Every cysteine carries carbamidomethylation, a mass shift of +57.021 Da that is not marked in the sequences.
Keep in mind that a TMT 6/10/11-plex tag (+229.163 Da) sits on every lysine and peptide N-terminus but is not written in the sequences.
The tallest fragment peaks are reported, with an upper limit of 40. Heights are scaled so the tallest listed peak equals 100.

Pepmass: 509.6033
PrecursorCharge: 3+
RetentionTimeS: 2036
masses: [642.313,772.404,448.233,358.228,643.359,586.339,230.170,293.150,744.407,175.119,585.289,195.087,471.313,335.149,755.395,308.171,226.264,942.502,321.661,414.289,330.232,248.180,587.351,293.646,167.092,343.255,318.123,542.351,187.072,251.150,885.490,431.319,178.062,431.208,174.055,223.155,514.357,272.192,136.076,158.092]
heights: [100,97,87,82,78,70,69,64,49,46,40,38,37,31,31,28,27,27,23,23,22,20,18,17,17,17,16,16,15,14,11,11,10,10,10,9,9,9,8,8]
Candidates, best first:
#1 QLDGELGHLCR [99%]
Elemental formula: C61[13C]4H108N19[15N]O20S
Calculated monoisotopic mass: 1525.7874 Da
Precursor mass error: +0.4 ppm
Backbone bonds with an ion: 10 of 10
Protein: 5-taurinomethyluridine-[tRNA] synthase subunit GTPB3, mitochondrial (GTPBP3, Q969Y2)
Observed mass: 1525.788 Da
Stretches of unproven order: none
Peak identities:
y1-NH3 158.092
int. GH-CO 167.092
y1 175.119
int. GE 187.072
int. GH 195.087
int. HL-CO 223.155
tag ion 230.170
int. HL 251.150
y4^2+ 293.150
int. LGH 308.171
y2-NH3 318.123
y5^2+ 321.661
a1 330.232
y2 335.149
b1 358.228
y3-NH3 431.208
y3 448.233
b2 471.313
y4 585.289
b3 586.339
y5 642.313
b4 643.359
a5 744.407
y6 755.395
b5 772.404
b6 885.490
b7 942.502

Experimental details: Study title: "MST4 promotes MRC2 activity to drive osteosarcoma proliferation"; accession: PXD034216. The sample was taken from Homo sapiens. Conditions of this sample: strain: SaOS-2; material: osteosarcoma cells; tmt mix: MST4 overexpression and empty vector control, three replicates each. Digestion protease: trypsin. Measured on Orbitrap Fusion (HCD).